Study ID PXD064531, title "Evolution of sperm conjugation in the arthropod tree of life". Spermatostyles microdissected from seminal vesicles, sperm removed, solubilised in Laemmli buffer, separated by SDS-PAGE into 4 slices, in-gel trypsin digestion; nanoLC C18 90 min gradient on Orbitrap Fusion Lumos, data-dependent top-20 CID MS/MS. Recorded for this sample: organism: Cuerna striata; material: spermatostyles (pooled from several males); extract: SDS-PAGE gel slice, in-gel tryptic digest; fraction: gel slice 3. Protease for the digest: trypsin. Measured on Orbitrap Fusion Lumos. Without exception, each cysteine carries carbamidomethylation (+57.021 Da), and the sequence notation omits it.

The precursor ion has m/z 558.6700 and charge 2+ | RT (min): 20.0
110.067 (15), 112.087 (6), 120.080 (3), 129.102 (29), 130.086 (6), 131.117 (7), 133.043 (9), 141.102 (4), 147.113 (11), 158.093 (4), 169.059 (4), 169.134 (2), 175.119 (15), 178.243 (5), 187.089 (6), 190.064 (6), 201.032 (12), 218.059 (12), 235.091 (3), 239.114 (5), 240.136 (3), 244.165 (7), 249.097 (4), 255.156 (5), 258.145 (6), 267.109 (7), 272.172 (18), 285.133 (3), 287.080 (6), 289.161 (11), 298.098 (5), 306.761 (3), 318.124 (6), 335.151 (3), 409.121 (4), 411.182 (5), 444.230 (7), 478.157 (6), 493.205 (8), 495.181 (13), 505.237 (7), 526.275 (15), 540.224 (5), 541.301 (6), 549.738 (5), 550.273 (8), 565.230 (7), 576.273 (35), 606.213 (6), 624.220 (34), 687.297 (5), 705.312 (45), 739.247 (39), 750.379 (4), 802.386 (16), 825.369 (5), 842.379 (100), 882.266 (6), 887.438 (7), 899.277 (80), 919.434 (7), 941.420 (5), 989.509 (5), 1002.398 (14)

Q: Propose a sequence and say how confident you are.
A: GCCDECCR (prob. 99%)

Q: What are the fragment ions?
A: 175.119 y1; 335.151 y2; 495.181 y3; 624.220 y4; 739.247 y5; 899.277 y6; 218.059 b2; 158.093 y1-NH3; 318.124 y2-NH3; 478.157 y3-NH3; 606.213 y4-H2O; 190.064 a2; 112.087 immonium R-NH3; 133.043 immonium C(cam)

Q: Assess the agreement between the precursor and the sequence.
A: +0.2 ppm, based on a calculated m/z of 558.6699.

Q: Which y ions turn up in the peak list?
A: y1, y2, y3, y4, y5 and y6.